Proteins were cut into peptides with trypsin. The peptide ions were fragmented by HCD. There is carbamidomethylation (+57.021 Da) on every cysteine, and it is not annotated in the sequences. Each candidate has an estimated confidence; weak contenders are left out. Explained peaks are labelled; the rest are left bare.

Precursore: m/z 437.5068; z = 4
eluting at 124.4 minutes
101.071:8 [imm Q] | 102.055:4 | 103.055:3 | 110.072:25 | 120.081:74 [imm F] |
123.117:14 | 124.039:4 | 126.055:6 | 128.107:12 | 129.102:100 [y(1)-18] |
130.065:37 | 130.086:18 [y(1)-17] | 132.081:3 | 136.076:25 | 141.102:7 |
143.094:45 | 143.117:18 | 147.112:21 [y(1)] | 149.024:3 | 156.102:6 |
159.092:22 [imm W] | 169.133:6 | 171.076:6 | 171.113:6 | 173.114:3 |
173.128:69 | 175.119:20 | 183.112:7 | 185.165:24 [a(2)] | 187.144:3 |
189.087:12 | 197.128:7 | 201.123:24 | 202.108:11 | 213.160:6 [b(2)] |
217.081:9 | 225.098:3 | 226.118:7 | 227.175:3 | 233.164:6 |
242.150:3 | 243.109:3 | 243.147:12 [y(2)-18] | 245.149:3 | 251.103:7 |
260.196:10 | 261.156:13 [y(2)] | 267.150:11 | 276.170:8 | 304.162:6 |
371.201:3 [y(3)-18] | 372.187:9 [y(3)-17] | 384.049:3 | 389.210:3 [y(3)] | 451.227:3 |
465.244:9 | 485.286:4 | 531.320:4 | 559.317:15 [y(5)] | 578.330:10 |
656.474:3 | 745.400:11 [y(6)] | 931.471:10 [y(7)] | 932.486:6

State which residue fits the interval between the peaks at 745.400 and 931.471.
The difference is 186.071, which corresponds to tryptophan (W), residue mass 186.079.

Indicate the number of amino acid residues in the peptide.
Residues: 14.

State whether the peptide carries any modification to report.
No, there is none to report.

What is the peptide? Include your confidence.
1. LVTVKFKWWGLQNK [confident]

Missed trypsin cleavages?
2 missed, following K5 and K7.